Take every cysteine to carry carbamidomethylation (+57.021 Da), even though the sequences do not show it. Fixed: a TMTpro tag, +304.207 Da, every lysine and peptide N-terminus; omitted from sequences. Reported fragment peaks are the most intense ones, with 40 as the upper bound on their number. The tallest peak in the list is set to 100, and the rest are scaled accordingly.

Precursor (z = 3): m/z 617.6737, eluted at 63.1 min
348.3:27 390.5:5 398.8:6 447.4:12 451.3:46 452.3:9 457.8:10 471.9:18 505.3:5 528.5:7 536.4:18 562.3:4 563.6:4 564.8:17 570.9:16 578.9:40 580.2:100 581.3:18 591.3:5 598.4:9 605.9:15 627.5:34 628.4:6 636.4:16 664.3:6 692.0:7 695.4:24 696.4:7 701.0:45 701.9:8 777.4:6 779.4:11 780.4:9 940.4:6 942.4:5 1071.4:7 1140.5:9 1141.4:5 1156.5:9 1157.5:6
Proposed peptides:
1. VIM[Oxidation]DYESLEK 0.99
Modifications: oxidation on M3
Elemental formula: C70[13C]14H137N13[15N]4O26S
Calculated mass: 1849.9992 Da
Precursor mass error: +0.0 ppm
Explained intensity: 60%
Cleavages seen: 6 of 9
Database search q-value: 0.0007
Source protein: Purine nucleoside phosphorylase (PNP, P00491)
Protein positions: 245-254
Taxon: Homo sapiens
Annotated peaks: y1 at 451.3 | y1 isotope at 452.3 | b5(2+) at 471.9 | b6(2+) at 536.4 | y2-H2O at 562.3 | b7-H2O(2+) at 570.9 | y2 at 580.2 | y2 isotope at 581.3 | b8-H2O(2+) at 627.5 | b8(2+) or a3 at 636.4 | b3 at 664.3 | b9-H2O(2+) at 692.0 | b9(2+) at 701.0 | b4 at 779.4 | b5 at 942.4 | b6 at 1071.4 | b7-H2O at 1140.5 | b7-H2O isotope at 1141.4

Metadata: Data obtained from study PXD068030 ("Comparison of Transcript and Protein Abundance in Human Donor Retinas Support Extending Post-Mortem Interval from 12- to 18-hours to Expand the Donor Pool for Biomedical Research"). Material from Homo sapiens was analysed. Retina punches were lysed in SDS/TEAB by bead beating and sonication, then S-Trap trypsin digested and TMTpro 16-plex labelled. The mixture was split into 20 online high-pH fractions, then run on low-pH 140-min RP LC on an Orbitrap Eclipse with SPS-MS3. The sample: material: retina (macular punch inferior to fovea); mixed in multiplex: post-mortem interval 12 h and 18 h, 7 donors; fraction: high pH fraction 22% acetonitrile. The enzyme used for digestion was trypsin. Fragmentation by CID; spectra measured on Orbitrap Eclipse. Low-resolution MS/MS; allow 0.5 m/z on fragment masses.